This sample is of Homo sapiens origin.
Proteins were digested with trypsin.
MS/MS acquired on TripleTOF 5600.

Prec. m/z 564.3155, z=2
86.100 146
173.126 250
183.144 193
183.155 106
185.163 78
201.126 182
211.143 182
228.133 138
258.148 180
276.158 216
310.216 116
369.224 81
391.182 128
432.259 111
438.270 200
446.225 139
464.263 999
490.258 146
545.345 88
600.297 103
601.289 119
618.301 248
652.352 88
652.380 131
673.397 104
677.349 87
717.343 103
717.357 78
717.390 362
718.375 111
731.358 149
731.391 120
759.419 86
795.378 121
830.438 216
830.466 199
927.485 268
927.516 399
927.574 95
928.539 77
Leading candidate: SLPLVQVDEK, 0.99
Theoretical neutral mass: 1126.6234 Da | Precursor mass error: -6.2 ppm | Explained intensity: 57% | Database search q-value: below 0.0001 | Organism: Homo sapiens | Order not fixed by the main ion series: S1-L2, E9-K10
What each peak is: 464.263 y(8)++; 927.516 y(8); 717.390 y(6); 173.126 a(2); 618.301 y(5); 276.158 y(2); 830.466 y(7); 201.126 b(2); 258.148 y(2)-H2O; 86.100 imm(L/I); 490.258 y(4); 228.133 int. VQ; 391.182 y(3); 601.289 y(5)-NH3; 310.216 int. PLV; 600.297 y(5)-H2O